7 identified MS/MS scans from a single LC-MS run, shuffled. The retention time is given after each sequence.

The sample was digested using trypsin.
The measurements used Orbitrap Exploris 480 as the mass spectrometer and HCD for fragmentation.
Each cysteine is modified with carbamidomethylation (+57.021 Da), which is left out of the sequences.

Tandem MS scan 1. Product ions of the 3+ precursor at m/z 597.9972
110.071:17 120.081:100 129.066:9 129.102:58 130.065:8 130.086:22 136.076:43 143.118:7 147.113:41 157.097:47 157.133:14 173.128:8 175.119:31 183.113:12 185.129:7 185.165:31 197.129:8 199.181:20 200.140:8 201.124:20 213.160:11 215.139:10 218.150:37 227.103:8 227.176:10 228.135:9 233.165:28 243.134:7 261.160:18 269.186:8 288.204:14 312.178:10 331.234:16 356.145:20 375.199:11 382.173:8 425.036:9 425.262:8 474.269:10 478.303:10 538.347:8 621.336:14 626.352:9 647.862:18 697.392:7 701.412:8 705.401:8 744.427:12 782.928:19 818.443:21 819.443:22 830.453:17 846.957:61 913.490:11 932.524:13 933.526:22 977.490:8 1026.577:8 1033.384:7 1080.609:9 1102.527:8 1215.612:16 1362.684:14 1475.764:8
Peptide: VGAGNVVDREGFLFLAK (confidence 99%)
Fragment matches:
110.071 17 ?
120.081 100 imm(F)
129.066 9 int GA
129.102 58 a2
130.065 8 ?
130.086 22 y1-NH3
136.076 43 ?
143.118 7 ?
147.113 41 y1
157.097 47 b2
157.133 14 int LA-CO
173.128 8 ?
175.119 31 ?
183.113 12 ?
185.129 7 int LA
185.165 31 ?
197.129 8 ?
199.181 20 ?
200.140 8 a3
201.124 20 y2-NH3
213.160 11 ?
215.139 10 ?
218.150 37 y2
227.103 8 ?
227.176 10 ?
228.135 9 b3
233.165 28 int FL-CO
243.134 7 ?
261.160 18 int FL
269.186 8 ?
288.204 14 ?
312.178 10 ?
331.234 16 y3
356.145 20 ?
375.199 11 ?
382.173 8 b5-NH3
425.036 9 ?
425.262 8 ?
474.269 10 ?
478.303 10 y4
538.347 8 ?
621.336 14 ?
626.352 9 ?
647.862 18 y11++
697.392 7 y12++
701.412 8 ?
705.401 8 ?
744.427 12 ?
782.928 19 y14++
818.443 21 y15++
819.443 22 ?
830.453 17 ?
846.957 61 y16++
913.490 11 ?
932.524 13 ?
933.526 22 ?
977.490 8 ?
1026.577 8 ?
1033.384 7 ?
1080.609 9 ?
1102.527 8 ?
1215.612 16 ?
1362.684 14 ?
1475.764 8 ?
Further peaks fit a co-eluting peptide: IVDDMELM[Oxidation]EYLIHR (3+, m/z 598.29): y1 175.119, b2 213.160, y2 312.178, y3 425.262, y4 538.347, y5 701.412, y6 830.453, y7 977.490
RT: 64.6 min

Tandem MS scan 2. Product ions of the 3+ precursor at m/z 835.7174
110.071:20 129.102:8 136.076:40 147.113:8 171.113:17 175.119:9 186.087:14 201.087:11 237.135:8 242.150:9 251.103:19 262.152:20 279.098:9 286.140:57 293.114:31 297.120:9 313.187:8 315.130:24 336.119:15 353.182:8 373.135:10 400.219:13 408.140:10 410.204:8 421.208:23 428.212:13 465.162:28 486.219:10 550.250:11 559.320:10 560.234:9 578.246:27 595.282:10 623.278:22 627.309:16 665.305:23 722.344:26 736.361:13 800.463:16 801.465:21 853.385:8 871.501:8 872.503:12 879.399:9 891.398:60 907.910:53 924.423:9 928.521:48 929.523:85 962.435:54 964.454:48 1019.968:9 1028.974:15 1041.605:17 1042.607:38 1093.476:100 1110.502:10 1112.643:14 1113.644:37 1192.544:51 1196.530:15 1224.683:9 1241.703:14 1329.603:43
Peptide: IGDYEIGGEEIHVMAGPCSVESR (confidence 99%)
Fragment matches:
110.071 20 imm(H)
129.102 8 ?
136.076 40 imm(Y)
147.113 8 ?
171.113 17 b2
175.119 9 y1
186.087 14 ?
201.087 11 ?
237.135 8 int HV
242.150 9 ?
251.103 19 int DY-CO
262.152 20 y2
279.098 9 int DY
286.140 57 b3
293.114 31 int YE
297.120 9 ?
313.187 8 ?
315.130 24 ?
336.119 15 int GDY
353.182 8 ?
373.135 10 int GGEE
400.219 13 ?
408.140 10 int DYE
410.204 8 ?
421.208 23 ?
428.212 13 ?
465.162 28 int GDYE
486.219 10 ?
550.250 11 a5
559.320 10 ?
560.234 9 b5-H2O
578.246 27 b5
595.282 10 ?
623.278 22 ?
627.309 16 ?
665.305 23 y12++
722.344 26 ?
736.361 13 ?
800.463 16 ?
801.465 21 ?
853.385 8 ?
871.501 8 ?
872.503 12 ?
879.399 9 y16++
891.398 60 y8
907.910 53 y17++
924.423 9 ?
928.521 48 ?
929.523 85 ?
962.435 54 y9
964.454 48 y18++
1019.968 9 y19-H2O++
1028.974 15 y19++
1041.605 17 ?
1042.607 38 ?
1093.476 100 y10
1110.502 10 y20++
1112.643 14 ?
1113.644 37 ?
1192.544 51 y11
1196.530 15 y22++
1224.683 9 ?
1241.703 14 ?
1329.603 43 y12
Further peaks fit a co-eluting peptide: GGAELQAIGAGALNQAVK (2+, m/z 834.46): y1 147.113, b3 186.087, b4 315.130, b5 428.212, y5 559.320, b7 627.309, y8 800.463, y9 871.501, y10 928.521, y11 1041.605, y12 1112.643
RT: 60.2 min

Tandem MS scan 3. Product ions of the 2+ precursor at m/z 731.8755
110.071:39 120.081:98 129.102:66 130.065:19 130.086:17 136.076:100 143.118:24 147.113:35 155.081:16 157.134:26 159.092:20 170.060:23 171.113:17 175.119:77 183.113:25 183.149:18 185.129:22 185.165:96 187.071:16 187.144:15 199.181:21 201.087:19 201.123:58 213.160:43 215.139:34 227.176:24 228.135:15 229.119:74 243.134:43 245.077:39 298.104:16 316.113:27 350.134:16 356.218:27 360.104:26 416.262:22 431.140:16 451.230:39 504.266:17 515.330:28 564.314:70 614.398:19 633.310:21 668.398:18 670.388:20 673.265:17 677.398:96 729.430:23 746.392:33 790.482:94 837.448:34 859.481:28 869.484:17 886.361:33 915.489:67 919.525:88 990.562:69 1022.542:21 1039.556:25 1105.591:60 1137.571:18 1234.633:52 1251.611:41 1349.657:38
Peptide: LDEDAEIILFER (confidence 99%)
Fragment matches:
110.071 39 ?
120.081 98 imm(F)
129.102 66 ?
130.065 19 ?
130.086 17 ?
136.076 100 ?
143.118 24 ?
147.113 35 ?
155.081 16 ?
157.134 26 ?
159.092 20 ?
170.060 23 ?
171.113 17 ?
175.119 77 y1
183.113 25 ?
183.149 18 ?
185.129 22 ?
185.165 96 ?
187.071 16 ?
187.144 15 ?
199.181 21 ?
201.087 19 ?
201.123 58 a2
213.160 43 ?
215.139 34 ?
227.176 24 ?
228.135 15 ?
229.119 74 b2
243.134 43 ?
245.077 39 ?
298.104 16 int EDA-H2O
316.113 27 int EDA
350.134 16 ?
356.218 27 int EII
360.104 26 int DED
416.262 22 ?
431.140 16 int DEDA
451.230 39 y3
504.266 17 ?
515.330 28 ?
564.314 70 y4
614.398 19 ?
633.310 21 ?
668.398 18 ?
670.388 20 ?
673.265 17 b6
677.398 96 y5
729.430 23 ?
746.392 33 ?
790.482 94 y6
837.448 34 ?
859.481 28 ?
869.484 17 ?
886.361 33 ?
915.489 67 ?
919.525 88 y7
990.562 69 y8
1022.542 21 ?
1039.556 25 ?
1105.591 60 y9
1137.571 18 ?
1234.633 52 y10
1251.611 41 ?
1349.657 38 y11
Further peaks fit a co-eluting peptide: VLNDYLLEELDK (2+, m/z 732.39): y1 147.113, b2 213.160, y4 504.266, y5 633.310, y6 746.392, y7 859.481, y8 1022.542, y9 1137.571, y10 1251.611
RT: 68.4 min

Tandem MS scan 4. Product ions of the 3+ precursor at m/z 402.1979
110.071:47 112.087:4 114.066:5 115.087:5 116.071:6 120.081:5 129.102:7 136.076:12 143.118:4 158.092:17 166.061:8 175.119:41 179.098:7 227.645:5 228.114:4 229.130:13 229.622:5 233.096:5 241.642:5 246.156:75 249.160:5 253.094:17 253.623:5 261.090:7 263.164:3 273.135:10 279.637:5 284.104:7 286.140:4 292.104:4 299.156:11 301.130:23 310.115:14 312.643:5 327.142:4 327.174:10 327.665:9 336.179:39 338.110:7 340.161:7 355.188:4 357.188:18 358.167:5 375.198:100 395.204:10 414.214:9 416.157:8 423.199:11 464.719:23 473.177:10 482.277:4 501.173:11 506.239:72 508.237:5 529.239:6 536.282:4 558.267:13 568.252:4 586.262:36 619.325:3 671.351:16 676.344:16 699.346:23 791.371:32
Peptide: LYHDGLMEAR (confidence 99%)
Fragment matches:
110.071 47 imm(H)
112.087 4 imm(R-NH3)
114.066 5 ?
115.087 5 ?
116.071 6 ?
120.081 5 ?
129.102 7 ?
136.076 12 imm(Y)
143.118 4 ?
158.092 17 y1-NH3
166.061 8 ?
175.119 41 y1
179.098 7 y3-H2O++
227.645 5 ?
228.114 4 ?
229.130 13 y2-NH3
229.622 5 ?
233.096 5 int ME-CO
241.642 5 ?
246.156 75 y2
249.160 5 a2
253.094 17 int HD
253.623 5 y4++
261.090 7 int ME
263.164 3 ?
273.135 10 int YH-CO
279.637 5 ?
284.104 7 ?
286.140 4 int DGL
292.104 4 ?
299.156 11 ?
301.130 23 int YH
310.115 14 int HDG
312.643 5 ?
327.142 4 ?
327.174 10 ?
327.665 9 ?
336.179 39 ?
338.110 7 ?
340.161 7 ?
355.188 4 ?
357.188 18 y3-H2O
358.167 5 ?
375.198 100 y3
395.204 10 ?
414.214 9 b3
416.157 8 int YHD
423.199 11 int HDGL
464.719 23 y8++
473.177 10 int YHDG
482.277 4 ?
501.173 11 ?
506.239 72 y4
508.237 5 ?
529.239 6 b4
536.282 4 ?
558.267 13 a5
568.252 4 b5-H2O
586.262 36 b5
619.325 3 y5
671.351 16 a6
676.344 16 y6
699.346 23 b6
791.371 32 y7
RT: 45.5 min

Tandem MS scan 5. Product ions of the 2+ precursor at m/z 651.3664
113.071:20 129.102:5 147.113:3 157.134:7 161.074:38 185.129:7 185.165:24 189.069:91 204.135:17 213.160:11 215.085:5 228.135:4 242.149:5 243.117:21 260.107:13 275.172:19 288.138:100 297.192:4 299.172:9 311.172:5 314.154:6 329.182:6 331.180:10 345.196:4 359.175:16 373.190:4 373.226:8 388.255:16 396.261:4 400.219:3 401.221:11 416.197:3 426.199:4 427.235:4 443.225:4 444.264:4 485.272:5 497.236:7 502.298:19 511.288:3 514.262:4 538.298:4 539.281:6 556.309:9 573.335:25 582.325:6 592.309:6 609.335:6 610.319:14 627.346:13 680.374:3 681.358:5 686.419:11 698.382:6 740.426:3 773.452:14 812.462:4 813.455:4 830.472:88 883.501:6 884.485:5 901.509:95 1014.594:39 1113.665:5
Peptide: GMVIAGSLANLAGK (confidence 99%)
Fragment matches:
113.071 20 ?
129.102 5 y1-H2O
147.113 3 y1
157.134 7 int IA-CO
161.074 38 a2
185.129 7 int IA
185.165 24 int VI-CO
189.069 91 b2
204.135 17 y2
213.160 11 int VI
215.085 5 ?
228.135 4 int NL
242.149 5 int IAG
243.117 21 ?
260.107 13 ?
275.172 19 y3
288.138 100 b3
297.192 4 ?
299.172 9 int LAN
311.172 5 ?
314.154 6 ?
329.182 6 int IAGS
331.180 10 ?
345.196 4 ?
359.175 16 ?
373.190 4 ?
373.226 8 a4
388.255 16 y4
396.261 4 ?
400.219 3 ?
401.221 11 b4
416.197 3 ?
426.199 4 ?
427.235 4 ?
443.225 4 ?
444.264 4 ?
485.272 5 y5-NH3
497.236 7 ?
502.298 19 y5
511.288 3 ?
514.262 4 ?
538.298 4 ?
539.281 6 ?
556.309 9 y6-NH3
573.335 25 y6
582.325 6 ?
592.309 6 ?
609.335 6 ?
610.319 14 ?
627.346 13 ?
680.374 3 ?
681.358 5 ?
686.419 11 y7
698.382 6 ?
740.426 3 ?
773.452 14 y8
812.462 4 y9-H2O
813.455 4 ?
830.472 88 y9
883.501 6 y10-H2O
884.485 5 y10-NH3
901.509 95 y10
1014.594 39 y11
1113.665 5 y12
RT: 63.1 min

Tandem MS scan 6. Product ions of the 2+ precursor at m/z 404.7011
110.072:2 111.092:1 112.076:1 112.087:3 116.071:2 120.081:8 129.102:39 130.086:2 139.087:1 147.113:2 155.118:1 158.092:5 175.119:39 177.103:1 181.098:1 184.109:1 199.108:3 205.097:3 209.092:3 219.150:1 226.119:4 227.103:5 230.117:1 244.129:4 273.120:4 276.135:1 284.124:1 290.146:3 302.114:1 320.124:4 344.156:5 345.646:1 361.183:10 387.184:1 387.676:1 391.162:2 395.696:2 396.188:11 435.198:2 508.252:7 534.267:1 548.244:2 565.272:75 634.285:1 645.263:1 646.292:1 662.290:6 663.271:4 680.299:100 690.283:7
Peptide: KDGFADR (confidence 99%)
Fragment matches:
110.072 2 ?
111.092 1 ?
112.076 1 ?
112.087 3 imm(R-NH3)
116.071 2 ?
120.081 8 imm(F)
129.102 39 ?
130.086 2 ?
139.087 1 ?
147.113 2 ?
155.118 1 ?
158.092 5 y1-NH3
175.119 39 y1
177.103 1 int GF-CO
181.098 1 ?
184.109 1 ?
199.108 3 ?
205.097 3 int GF
209.092 3 ?
219.150 1 ?
226.119 4 b2-H2O
227.103 5 b2-NH3
230.117 1 ?
244.129 4 b2
273.120 4 y2-NH3
276.135 1 int GFA
284.124 1 b3-NH3
290.146 3 y2
302.114 1 ?
320.124 4 int DGF
344.156 5 y3-NH3
345.646 1 ?
361.183 10 y3
387.184 1 ?
387.676 1 ?
391.162 2 int DGFA
395.696 2 precursor-H2O++
396.188 11 precursor-NH3++
435.198 2 ?
508.252 7 y4
534.267 1 ?
548.244 2 y5-NH3
565.272 75 y5
634.285 1 b6
645.263 1 ?
646.292 1 ?
662.290 6 y6-H2O
663.271 4 y6-NH3
680.299 100 y6
690.283 7 ?
RT: 29.7 min

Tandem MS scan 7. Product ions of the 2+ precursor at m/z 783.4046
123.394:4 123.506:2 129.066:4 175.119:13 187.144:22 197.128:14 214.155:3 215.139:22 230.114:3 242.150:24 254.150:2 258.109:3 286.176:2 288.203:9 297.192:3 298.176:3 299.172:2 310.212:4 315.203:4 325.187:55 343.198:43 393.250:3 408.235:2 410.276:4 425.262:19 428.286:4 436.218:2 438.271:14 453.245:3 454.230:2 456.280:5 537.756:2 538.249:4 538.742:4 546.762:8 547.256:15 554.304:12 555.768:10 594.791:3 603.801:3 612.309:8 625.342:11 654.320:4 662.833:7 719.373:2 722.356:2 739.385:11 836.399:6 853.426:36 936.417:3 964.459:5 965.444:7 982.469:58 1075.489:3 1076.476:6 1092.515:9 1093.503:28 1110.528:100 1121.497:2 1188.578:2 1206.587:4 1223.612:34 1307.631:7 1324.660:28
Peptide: GAITIQENNAEHIR (confidence 99%)
Fragment matches:
123.394 4 ?
123.506 2 ?
129.066 4 b2
175.119 13 y1
187.144 22 int IT-CO
197.128 14 int IT-H2O
214.155 3 a3
215.139 22 int IT
230.114 3 int QE-CO
242.150 24 b3
254.150 2 ?
258.109 3 int QE
286.176 2 int AIT
288.203 9 y2
297.192 3 ?
298.176 3 ?
299.172 2 ?
310.212 4 ?
315.203 4 a4
325.187 55 b4-H2O
343.198 43 b4
393.250 3 ?
408.235 2 y3-NH3
410.276 4 ?
425.262 19 y3
428.286 4 a5
436.218 2 ?
438.271 14 b5-H2O
453.245 3 ?
454.230 2 ?
456.280 5 b5
537.756 2 ?
538.249 4 ?
538.742 4 ?
546.762 8 y9-H2O++
547.256 15 y9-NH3++
554.304 12 y4
555.768 10 y9++
594.791 3 ?
603.801 3 y10-NH3++
612.309 8 y10++
625.342 11 y5
654.320 4 y11-NH3++
662.833 7 y11++
719.373 2 y12++
722.356 2 y6-NH3
739.385 11 y6
836.399 6 y7-NH3
853.426 36 y7
936.417 3 ?
964.459 5 y8-H2O
965.444 7 y8-NH3
982.469 58 y8
1075.489 3 ?
1076.476 6 ?
1092.515 9 y9-H2O
1093.503 28 y9-NH3
1110.528 100 y9
1121.497 2 ?
1188.578 2 ?
1206.587 4 y10-NH3
1223.612 34 y10
1307.631 7 y11-NH3
1324.660 28 y11
RT: 46.0 min